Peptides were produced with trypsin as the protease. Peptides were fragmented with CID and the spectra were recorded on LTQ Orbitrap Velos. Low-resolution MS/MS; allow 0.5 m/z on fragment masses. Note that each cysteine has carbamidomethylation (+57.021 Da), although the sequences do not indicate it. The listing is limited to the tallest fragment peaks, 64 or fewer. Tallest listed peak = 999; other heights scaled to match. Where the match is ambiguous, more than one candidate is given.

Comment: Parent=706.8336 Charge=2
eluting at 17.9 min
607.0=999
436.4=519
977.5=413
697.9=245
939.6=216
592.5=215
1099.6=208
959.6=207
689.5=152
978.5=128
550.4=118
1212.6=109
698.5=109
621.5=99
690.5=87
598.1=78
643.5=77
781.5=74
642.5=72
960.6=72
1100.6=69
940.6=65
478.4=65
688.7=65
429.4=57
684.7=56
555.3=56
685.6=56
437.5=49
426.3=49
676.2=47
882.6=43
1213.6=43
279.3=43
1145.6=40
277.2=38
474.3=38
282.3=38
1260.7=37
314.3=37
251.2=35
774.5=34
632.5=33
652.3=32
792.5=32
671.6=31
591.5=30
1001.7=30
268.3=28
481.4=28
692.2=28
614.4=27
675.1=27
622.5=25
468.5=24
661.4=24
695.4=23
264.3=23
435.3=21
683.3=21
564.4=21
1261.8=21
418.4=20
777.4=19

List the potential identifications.
TVLCGTCGQPADK(+6) (99%)

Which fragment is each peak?
* 251.2 = y2-NH3
* 268.3 = y2
* 314.3 = b3
* 418.4 = y4-H2O
* 436.4 = y4
* 437.5 = y4+i
* 474.3 = b4
* 550.4 = y10^2
* 564.4 = y5
* 607.0 = y11^2
* 614.4 = b6-H2O
* 621.5 = y6
* 622.5 = y6+i
* 632.5 = b6
* 697.9 = precursor-H2O^2
* 774.5 = b7-H2O
* 781.5 = y7
* 792.5 = b7
* 882.6 = y8
* 939.6 = y9
* 940.6 = y9+i
* 959.6 = b9-H2O
* 977.5 = b9
* 978.5 = b9+i
* 1099.6 = y10
* 1100.6 = y10+i
* 1145.6 = b11
* 1212.6 = y11
* 1213.6 = y11+i
* 1260.7 = b12
* 1261.8 = b12+i

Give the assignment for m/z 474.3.
m/z 474.3 is labelled b4, which refers to the first 4 residues (TVLC), charge 1+.

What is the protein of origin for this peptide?
Prelamin-A/C (LMNA, P02545), residues 585 to 597.

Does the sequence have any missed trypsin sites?
None.

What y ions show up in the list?
y2, y4, y5, y6, y7, y8, y9, y10 and y11.